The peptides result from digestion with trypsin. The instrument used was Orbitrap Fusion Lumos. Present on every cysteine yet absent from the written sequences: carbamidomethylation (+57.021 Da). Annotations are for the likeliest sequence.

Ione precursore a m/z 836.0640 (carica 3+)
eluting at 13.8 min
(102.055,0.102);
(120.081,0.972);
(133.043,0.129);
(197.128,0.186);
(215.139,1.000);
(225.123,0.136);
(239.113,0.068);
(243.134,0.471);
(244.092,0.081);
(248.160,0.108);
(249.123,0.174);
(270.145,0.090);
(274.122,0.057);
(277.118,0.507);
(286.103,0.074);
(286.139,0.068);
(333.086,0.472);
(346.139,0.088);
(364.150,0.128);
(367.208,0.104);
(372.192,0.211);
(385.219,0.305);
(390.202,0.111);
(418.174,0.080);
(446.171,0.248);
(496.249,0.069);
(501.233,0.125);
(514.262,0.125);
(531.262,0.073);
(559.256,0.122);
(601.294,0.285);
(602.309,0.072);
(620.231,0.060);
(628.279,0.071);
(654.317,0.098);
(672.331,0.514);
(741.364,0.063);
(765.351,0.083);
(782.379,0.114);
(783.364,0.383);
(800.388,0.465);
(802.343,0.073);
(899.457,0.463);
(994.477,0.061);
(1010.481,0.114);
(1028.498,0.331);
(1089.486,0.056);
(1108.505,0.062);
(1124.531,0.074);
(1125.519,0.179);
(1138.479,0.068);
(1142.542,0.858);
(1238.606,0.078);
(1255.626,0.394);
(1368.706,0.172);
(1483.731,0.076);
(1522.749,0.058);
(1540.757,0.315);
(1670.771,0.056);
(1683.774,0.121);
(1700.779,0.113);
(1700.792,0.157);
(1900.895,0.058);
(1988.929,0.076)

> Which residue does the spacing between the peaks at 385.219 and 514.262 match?
The gap comes to 129.043. The residue that fits is glutamate (E), residue mass 129.043.

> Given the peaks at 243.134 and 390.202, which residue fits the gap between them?
Between the peaks lies a gap of 147.068, matching phenylalanine (F), for which the residue mass is 147.068.

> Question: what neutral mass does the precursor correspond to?
It comes to 2505.170 Da, via (m/z − 1.00728) × 3.

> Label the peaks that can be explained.
mz,ion
248.16,y2
385.22,y3
514.26,y4
601.29,y5
672.33,y6
800.39,y7
899.46,y8
1028.50,y9
1142.54,y10
1255.63,y11
1368.71,y12
1483.73,y13
1540.76,y14
1700.79,y15
1900.90,y17
994.48,y18²⁺
243.13,b2
390.20,b3
1138.48,b10
367.21,y3-H2O
496.25,y4-H2O
249.12,y4-NH3²⁺
654.32,y6-H2O
782.38,y7-H2O
783.36,y7-NH3
1010.48,y9-H2O
1124.53,y10-H2O
1125.52,y10-NH3
1238.61,y11-NH3
1522.75,y14-H2O
1683.77,y15-NH3
225.12,b2-H2O
372.19,b3-H2O
501.23,b4-H2O
102.06,a1
215.14,a2
239.11,int HT
244.09,int NE
274.12,int LC
277.12,int FE
286.14,int GDL
333.09,int CGD
346.14,int FES-H2O
364.15,int FES
418.17,int SLCG
446.17,int LCGD
120.08,imm. F
133.04,imm. C(cam)

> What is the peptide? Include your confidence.
ELFESSLCGDLLNEVQASEHTK (confident)